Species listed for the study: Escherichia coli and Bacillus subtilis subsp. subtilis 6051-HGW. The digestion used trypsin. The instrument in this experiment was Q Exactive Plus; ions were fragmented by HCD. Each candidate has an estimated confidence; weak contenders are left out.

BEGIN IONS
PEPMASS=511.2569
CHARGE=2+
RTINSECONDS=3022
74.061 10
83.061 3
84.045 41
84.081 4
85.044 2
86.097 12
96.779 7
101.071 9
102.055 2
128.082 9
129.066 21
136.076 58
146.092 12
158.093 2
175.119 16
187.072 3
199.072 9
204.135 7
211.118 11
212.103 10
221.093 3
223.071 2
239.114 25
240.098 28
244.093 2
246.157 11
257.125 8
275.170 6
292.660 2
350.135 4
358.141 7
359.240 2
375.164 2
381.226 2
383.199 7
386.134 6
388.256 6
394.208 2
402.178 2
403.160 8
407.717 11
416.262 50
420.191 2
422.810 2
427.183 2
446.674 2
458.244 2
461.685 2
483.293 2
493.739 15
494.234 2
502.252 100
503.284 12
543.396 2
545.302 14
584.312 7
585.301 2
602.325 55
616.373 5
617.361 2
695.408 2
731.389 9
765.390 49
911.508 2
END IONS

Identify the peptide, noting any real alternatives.
QQYGEGLAR
Probability: 0.99

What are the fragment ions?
[(502.252, "p-H2O++"), (136.076, "imm Y"), (602.325, "y6"), (416.262, "y4"), (765.390, "y7"), (84.045, "imm E-H2O"), (240.098, "b2-NH3"), (239.114, "b2-H2O"), (175.119, "y1"), (545.302, "y5"), (86.097, "imm L/I"), (246.157, "y2"), (101.071, "a1"), (403.160, "b3-NH3"), (257.125, "b2"), (383.199, "y7++"), (584.312, "y6-H2O"), (350.135, "YGE internal"), (187.072, "GE internal"), (221.093, "YG internal"), (244.093, "GEG internal"), (402.178, "b3-H2O"), (585.301, "y6-NH3"), (359.240, "y3"), (158.093, "y1-NH3"), (420.191, "b3"), (102.055, "imm E"), (292.660, "y6-H2O++")]

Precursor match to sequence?
The theoretical value, m/z 511.2567, yields a relative error of +0.4 ppm.